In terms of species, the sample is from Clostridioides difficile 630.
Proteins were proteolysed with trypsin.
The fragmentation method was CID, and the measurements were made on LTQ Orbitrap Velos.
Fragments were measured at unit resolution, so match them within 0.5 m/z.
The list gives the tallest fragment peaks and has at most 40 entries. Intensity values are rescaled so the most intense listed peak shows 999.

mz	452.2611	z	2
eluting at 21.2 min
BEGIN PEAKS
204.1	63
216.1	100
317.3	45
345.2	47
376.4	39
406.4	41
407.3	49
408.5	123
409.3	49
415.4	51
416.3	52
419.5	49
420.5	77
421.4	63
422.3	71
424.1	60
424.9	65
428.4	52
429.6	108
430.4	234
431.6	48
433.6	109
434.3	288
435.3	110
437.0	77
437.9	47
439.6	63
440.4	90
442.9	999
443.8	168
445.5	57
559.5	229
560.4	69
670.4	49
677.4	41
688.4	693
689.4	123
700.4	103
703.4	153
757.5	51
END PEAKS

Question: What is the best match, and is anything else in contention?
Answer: SKEELLGK, high

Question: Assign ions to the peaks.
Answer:
* 204.1 = y2
* 216.1 = b2
* 345.2 = b3
* 430.4 = y4
* 431.6 = y4 isotope
* 442.9 = precursor-18^2
* 559.5 = y5
* 560.4 = y5 isotope
* 670.4 = y6-18
* 688.4 = y6
* 689.4 = y6 isotope
* 700.4 = b6
* 757.5 = b7

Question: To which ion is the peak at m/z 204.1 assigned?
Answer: The m/z 204.1 peak is y2, meaning the last 2 residues (GK), charge 1+.

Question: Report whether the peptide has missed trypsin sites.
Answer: Yes, 1; the enzyme did not cut after K2.

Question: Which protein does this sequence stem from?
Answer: DNA polymerase I (polA, Q18AY7), residues 428 to 435.